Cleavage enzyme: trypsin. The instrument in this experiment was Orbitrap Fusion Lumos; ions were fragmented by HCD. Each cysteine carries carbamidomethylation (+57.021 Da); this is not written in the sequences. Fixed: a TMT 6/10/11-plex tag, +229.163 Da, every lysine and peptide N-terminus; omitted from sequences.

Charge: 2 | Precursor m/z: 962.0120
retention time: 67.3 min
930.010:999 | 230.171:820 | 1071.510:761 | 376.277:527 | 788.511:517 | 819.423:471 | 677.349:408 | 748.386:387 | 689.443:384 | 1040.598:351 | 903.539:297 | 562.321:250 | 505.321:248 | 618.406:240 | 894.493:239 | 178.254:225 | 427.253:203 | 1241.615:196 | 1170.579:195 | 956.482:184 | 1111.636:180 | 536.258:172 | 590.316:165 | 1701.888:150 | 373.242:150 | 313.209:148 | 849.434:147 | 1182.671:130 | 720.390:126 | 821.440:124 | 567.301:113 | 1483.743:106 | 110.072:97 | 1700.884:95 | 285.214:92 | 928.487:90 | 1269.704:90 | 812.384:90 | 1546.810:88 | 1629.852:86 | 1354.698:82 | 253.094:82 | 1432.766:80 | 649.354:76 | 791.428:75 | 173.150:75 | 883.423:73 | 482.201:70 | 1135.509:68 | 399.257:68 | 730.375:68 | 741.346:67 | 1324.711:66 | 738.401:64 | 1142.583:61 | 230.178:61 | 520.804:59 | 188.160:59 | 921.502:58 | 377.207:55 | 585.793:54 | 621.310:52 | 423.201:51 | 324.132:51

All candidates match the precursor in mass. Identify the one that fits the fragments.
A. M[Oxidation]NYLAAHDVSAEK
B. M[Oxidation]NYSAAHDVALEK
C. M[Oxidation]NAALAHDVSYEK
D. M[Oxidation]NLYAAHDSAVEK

Choice B (M[Oxidation]NYSAAHDVALEK). Matched b and y fragment ions: 6 for A, 18 for B, 5 for C and 5 for D.

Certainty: confident
Assigned peaks: 110.072 immonium H; 230.171 whole tag; 324.132 int AHD; 376.277 y1; 377.207 b1; 423.201 int AHDV; 427.253 b2-CH4SO; 505.321 y2; 520.804 y7(2+); 590.316 b3-CH4SO; 618.406 y3; 677.349 b4-CH4SO; 689.443 y4; 741.346 b4; 748.386 b5-CH4SO; 788.511 y5; 812.384 b5; 819.423 b6-CH4SO; 883.423 b6; 903.539 y6; 930.010 p-CH4SO(2+); 956.482 b7-CH4SO; 1040.598 y7; 1071.510 b8-CH4SO; 1111.636 y8; 1135.509 b8; 1170.579 b9-CH4SO; 1182.671 y9; 1241.615 b10-CH4SO; 1269.704 y10; 1354.698 b11-CH4SO; 1432.766 y11; 1483.743 b12-CH4SO; 1546.810 y12